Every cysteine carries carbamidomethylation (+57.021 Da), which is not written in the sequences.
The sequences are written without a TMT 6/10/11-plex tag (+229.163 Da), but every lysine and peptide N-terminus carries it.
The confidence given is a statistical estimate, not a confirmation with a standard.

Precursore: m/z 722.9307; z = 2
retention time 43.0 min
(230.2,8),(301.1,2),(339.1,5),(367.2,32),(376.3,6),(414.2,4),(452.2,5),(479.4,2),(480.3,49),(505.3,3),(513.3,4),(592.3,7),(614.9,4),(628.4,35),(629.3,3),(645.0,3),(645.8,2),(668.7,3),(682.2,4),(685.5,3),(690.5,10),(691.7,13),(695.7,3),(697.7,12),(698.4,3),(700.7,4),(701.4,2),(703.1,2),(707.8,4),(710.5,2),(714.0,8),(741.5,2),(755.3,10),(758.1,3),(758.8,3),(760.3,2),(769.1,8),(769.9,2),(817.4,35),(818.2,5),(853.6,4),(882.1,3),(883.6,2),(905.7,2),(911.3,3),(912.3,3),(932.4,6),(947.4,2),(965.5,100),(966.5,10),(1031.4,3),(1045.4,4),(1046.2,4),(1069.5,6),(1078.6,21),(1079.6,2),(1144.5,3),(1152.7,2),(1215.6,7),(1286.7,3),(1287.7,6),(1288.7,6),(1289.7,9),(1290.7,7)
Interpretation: HLPIYSEK
Confidence in the match: 99%
Modifications: only the fixed ones | Precursor mass error: -1.6 ppm | Share of listed intensity explained: 52% | Cleavages seen: 6 of 7 | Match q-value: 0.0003 | Taxon: Homo sapiens | Measured neutral mass: 1443.847 Da
Marked peaks: 339.1 (a1) | 367.2 (b1) | 376.3 (y1) | 452.2 (a2) | 480.3 (b2) | 505.3 (y2) | 592.3 (y3) | 690.5 (b4) | 714.0 (precursor-18^2+) | 755.3 (y4) | 853.6 (b5) | 947.4 (y6-18) | 965.5 (y6) | 966.5 (y6 isotope) | 1069.5 (b7) | 1078.6 (y7) | 1079.6 (y7 isotope)

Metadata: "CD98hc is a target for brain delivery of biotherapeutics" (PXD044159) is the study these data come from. Source species: Homo sapiens. Digestion was done with trypsin. Setup: Orbitrap Fusion, CID. Fragment tolerance: 0.5 m/z.